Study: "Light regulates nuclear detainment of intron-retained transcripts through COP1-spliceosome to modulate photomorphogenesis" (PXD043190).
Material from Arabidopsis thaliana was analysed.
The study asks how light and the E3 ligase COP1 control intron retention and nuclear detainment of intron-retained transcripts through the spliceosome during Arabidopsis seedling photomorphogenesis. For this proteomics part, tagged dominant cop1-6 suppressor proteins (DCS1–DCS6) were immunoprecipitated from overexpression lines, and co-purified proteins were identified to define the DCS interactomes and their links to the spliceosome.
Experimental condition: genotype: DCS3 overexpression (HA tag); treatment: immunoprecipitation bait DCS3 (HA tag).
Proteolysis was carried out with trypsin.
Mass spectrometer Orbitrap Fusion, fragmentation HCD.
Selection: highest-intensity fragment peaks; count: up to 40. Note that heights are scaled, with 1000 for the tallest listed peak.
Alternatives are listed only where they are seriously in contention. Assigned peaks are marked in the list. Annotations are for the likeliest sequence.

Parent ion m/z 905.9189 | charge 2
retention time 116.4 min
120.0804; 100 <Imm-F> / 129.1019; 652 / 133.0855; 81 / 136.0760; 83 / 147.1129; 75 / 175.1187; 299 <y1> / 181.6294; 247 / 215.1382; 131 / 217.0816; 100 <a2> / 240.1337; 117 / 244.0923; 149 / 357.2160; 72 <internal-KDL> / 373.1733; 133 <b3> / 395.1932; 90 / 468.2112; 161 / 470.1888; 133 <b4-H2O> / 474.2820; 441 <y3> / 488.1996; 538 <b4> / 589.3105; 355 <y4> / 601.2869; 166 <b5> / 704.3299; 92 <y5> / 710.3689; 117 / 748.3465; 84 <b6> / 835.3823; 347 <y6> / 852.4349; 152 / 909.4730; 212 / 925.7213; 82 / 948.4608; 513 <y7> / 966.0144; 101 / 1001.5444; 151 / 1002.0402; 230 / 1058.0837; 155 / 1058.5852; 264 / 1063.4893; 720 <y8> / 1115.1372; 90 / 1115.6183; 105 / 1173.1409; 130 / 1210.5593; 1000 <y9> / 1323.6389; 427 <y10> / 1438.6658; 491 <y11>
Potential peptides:
1) DEKDLFDIMDDWLR 0.99
Molecular formula: C80H119N19O27S; Mass error: -0.6 ppm; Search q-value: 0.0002; Protein match: Photosystem II D2 protein (psbD, P56761); Species: Arabidopsis thaliana; Measured neutral mass: 1809.823 Da; Stretches of unproven order: D1-K3, W12-L13